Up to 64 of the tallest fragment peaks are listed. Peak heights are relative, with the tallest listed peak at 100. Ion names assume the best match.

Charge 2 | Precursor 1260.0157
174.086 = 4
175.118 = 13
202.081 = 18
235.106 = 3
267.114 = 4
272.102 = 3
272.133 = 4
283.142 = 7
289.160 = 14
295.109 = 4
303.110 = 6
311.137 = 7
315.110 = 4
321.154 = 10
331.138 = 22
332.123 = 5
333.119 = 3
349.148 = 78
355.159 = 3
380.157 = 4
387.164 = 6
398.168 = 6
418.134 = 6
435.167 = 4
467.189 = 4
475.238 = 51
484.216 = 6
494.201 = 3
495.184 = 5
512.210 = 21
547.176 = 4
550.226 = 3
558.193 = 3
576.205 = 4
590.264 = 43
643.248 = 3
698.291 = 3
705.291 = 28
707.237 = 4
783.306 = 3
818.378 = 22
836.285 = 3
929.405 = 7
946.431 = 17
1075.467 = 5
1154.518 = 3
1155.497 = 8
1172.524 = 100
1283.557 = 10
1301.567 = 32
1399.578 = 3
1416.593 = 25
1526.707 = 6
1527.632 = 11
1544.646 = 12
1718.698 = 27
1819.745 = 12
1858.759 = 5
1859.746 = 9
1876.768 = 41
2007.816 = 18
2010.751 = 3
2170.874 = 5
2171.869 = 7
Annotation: {"175.118": "y1", "289.160": "y2", "475.238": "y3", "590.264": "y4", "705.291": "y5", "818.378": "y6", "946.431": "y7", "1075.467": "y8", "1172.524": "y9", "1301.567": "y10", "1416.593": "y11", "1544.646": "y12", "1718.698": "y13", "1819.745": "y14", "1876.768": "y15", "2007.816": "y16", "2170.874": "y17", "202.081": "b2", "349.148": "b3", "512.210": "b4", "643.248": "b5", "272.133": "y2-NH3", "929.405": "y7-NH3", "1154.518": "y9-H2O", "1155.497": "y9-NH3", "1283.557": "y10-H2O", "1399.578": "y11-NH3", "1527.632": "y12-NH3", "1858.759": "y15-H2O", "1859.746": "y15-NH3", "331.138": "b3-H2O", "332.123": "b3-NH3", "494.201": "b4-H2O", "495.184": "b4-NH3", "783.306": "b7-H2O", "174.086": "a2", "321.154": "a3", "484.216": "a4", "235.106": "int SF", "267.114": "int YM-CO", "283.142": "int FY-CO", "295.109": "int YM", "303.110": "int C[Propionamide]Q", "311.137": "int FY", "315.110": "int GTC[Propionamide]-H2O", "333.119": "int GTC[Propionamide]", "355.159": "int PEQ", "380.157": "int SFY-H2O", "398.168": "int SFY", "418.134": "int C[Propionamide]QD", "547.176": "int C[Propionamide]QDE", "698.291": "int PEQLDD", "2171.869": "y17 isotope"}
Leading candidate: NSFYMGTC[Propionamide]QDEPEQLDDWNR [0.90]
Modified residues: propionamide on C8 | Theoretical neutral mass: 2518.0165 Da | Precursor error: +0.1 ppm | Share of listed intensity explained: 95% | Backbone bonds with an ion: 18 of 19 | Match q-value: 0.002 | Protein's organism: Homo sapiens | Measured neutral mass: 2518.017 Da

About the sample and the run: Species: Homo sapiens. Sample conditions: strain: 786-O; material: cell lysate immunoprecipitate; health: clear cell renal cell carcinoma; treatment: MG132; time: 6 h; extract: anti-WRNIP1 immunoprecipitation. Digestion: trypsin. Spectra from Q Exactive HF, fragmentation method HCD.